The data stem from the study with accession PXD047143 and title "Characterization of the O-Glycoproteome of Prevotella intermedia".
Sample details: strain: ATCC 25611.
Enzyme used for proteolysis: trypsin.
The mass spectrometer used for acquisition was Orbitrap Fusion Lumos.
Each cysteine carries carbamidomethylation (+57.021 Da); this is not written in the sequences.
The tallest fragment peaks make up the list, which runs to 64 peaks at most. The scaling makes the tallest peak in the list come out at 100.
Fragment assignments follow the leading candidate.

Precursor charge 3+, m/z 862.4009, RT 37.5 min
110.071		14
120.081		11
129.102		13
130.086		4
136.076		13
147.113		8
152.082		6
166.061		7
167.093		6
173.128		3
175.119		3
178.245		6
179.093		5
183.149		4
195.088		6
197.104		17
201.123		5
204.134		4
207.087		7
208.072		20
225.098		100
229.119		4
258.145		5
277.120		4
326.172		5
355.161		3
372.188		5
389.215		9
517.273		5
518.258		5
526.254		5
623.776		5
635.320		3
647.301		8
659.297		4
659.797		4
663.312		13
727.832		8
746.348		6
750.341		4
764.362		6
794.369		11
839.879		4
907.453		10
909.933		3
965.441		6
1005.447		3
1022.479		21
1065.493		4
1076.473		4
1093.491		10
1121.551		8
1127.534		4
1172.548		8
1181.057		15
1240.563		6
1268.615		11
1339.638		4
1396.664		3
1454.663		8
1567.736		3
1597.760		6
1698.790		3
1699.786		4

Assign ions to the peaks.
mz,ion
147.113,y1
389.215,y3
518.258,y4
647.301,y5
794.369,y6
907.453,y7
1022.479,y8
1121.551,y9
1268.615,y10
1396.664,y12
1597.760,y14
1698.790,y15
1181.057,y21^2
225.098,b2
750.341,b7
623.776,b12^2
659.297,b13^2
839.879,b16^2
129.102,y1-H2O
130.086,y1-NH3
258.145,y2-NH3
372.188,y3-NH3
1005.447,y8-NH3
1172.548,y21-NH3^2
207.087,b2-H2O
197.104,a2
201.123,LD-CO internal
229.119,LD internal
277.120,FE internal
326.172,PLD internal
526.254,PLDAE internal
663.312,PLDAEH internal
110.071,immonium H
120.081,immonium F
659.797,b13^2 13C
1699.786,y15 13C

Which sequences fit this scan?
SHPLDAEHTSNGAFVDLFEENQK
Est. probability: 0.99

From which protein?
Metalloendopeptidase PepO (CLI71_04170, A0A0S3UJX5), residues 52 to 74 (shared; other genes: 8).